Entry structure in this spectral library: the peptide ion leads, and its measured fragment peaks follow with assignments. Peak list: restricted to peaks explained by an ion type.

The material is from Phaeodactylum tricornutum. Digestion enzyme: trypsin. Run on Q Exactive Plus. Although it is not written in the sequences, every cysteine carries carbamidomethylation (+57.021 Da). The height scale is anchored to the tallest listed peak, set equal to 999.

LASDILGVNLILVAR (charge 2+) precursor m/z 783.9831
954.6079 | 999 "y9"
1067.6924 | 729 "y10"
175.1188 | 421 "y1"
284.1963 | 411 "ILG internal"
387.1882 | 405 "b4"
798.5165 | 358 "y7"
185.1283 | 301 "b2"
157.1334 | 236 "a2"
244.1642 | 235 "a3"
472.2748 | 157 "a5"
369.1753 | 151 "b4-H2O"
458.3081 | 145 "y4"
500.2674 | 138 "b5"
897.5841 | 135 "y8"
274.1023 | 129 "ASD internal"
272.1598 | 127 "b3"
246.1548 | 127 "y2"
1180.7754 | 127 "y11"
316.1500 | 124 "SDI internal"
383.2630 | 102 "ILGV internal"
429.2314 | 93 "SDIL internal"
158.0919 | 64 "y1-NH3"
359.1926 | 64 "a4"
571.3913 | 55 "y5"
271.1383 | 50 "GVN internal"
384.2234 | 50 "LGVN internal"
345.2230 | 48 "y3"
342.2016 | 36 "DIL internal"
Confidence: 0.99